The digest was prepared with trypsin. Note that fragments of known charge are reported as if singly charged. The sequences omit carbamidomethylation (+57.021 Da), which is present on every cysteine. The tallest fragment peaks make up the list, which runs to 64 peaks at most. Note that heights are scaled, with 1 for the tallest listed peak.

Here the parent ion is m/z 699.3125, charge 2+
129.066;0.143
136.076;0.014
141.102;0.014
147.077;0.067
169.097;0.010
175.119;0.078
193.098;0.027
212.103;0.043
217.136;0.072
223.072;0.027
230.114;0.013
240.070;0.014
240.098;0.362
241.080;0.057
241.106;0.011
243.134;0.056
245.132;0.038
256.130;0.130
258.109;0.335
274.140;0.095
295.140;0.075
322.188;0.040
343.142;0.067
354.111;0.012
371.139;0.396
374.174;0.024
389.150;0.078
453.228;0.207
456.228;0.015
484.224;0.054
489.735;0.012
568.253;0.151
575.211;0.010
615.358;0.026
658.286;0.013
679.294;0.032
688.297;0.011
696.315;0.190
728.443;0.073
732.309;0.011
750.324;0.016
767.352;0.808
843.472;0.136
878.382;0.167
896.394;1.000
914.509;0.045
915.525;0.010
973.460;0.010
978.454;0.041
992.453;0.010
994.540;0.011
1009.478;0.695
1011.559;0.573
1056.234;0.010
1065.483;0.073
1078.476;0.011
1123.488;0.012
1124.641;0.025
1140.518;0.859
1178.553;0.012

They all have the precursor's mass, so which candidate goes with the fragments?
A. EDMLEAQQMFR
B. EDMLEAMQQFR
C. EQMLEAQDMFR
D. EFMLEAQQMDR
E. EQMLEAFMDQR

C, which is EQMLEAQDMFR.

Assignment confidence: 0.99
Annotated peaks: y1 175.12; ML-28 internal 217.14; a2 230.11; b2-18 240.10; b2-17 241.08; LE internal 243.13; ML internal 245.13; b2 258.11; y2 322.19; b3-18 371.14; MLE internal 374.17; b3 389.15; y3 453.23; b4-18 484.22; y4 568.25; y5-17 679.29; y5 696.32; y6-17 750.32; y6 767.35; y7-18 878.38; y7 896.39; y8-17 992.45; y8 1009.48; y9-17 1123.49; y9 1140.52